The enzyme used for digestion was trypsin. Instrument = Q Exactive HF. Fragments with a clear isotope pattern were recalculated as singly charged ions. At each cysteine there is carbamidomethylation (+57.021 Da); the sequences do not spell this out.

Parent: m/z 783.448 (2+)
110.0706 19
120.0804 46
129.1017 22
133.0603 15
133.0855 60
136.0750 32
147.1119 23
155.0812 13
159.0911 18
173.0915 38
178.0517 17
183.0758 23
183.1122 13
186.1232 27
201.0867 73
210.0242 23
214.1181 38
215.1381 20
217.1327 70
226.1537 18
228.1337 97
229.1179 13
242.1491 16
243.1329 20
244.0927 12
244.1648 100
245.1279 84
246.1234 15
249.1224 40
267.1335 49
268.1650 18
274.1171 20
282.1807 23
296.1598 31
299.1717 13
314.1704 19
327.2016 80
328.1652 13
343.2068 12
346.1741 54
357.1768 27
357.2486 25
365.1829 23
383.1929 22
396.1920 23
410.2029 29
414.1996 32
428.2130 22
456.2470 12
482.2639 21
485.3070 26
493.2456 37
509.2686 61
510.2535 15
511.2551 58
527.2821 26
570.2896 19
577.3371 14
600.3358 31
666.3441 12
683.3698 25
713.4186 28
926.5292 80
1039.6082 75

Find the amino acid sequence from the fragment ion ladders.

The precursor at m/z 783.448 with charge 2+ has a neutral mass of 1564.881 Da.

Starting from water plus a proton (19.018), the y series reads from the C-terminus:
y1 147.1119: +128.0941 = K
y2 244.1648: +97.0529 = P
y3 357.2486: +113.0838 = L/I
y4 485.3070: +128.0584 = Q
y5 600.3358: +115.0288 = D
y6 713.4186: +113.0828 = L/I
y8 926.5292: +213.1106 = possibly G + R, or N + V
y9 1039.6082: +113.0790 = L/I
Last y -> MH+ (whole peptide): 526.28 = residues left unassigned

b-ion ladder, read starting at the N-terminus, from a single proton (1.007):
b2 201.0867: +200.0794 = possibly A + E
b3 314.1704: +113.0837 = L/I
b4 428.2130: +114.0426 = N
b5 527.2821: +99.0691 = V

These singly charged ions give only part of the sequence: <gap 200.0794>LNVL<gap 213.1106>LDQLPK. L is written for L/I.

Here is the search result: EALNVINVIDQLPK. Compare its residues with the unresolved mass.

EA weighs 200.080, for the gap of 200.0794.
NV weighs 213.111, for the gap of 213.1106.
The peptide's calculated mass is 1564.882 Da.

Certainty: secure, 99%
Labelled peaks: 129.1017 [y1-H2O], 147.1119 [y1], 173.0915 [a2], 183.0758 [b2-H2O], 201.0867 [b2], 226.1537 [y2-H2O], 244.1648 [y2], 296.1598 [b3-H2O], 299.1717 [internal ALN], 314.1704 [b3], 327.2016 [internal LNV], 357.1768 [internal IDQ], 357.2486 [y3], 410.2029 [b4-H2O], 428.2130 [b4], 456.2470 [internal VIDQ], 485.3070 [y4], 509.2686 [b5-H2O], 510.2535 [b5-NH3], 527.2821 [b5], 600.3358 [y5], 713.4186 [y6], 926.5292 [y8], 1039.6082 [y9]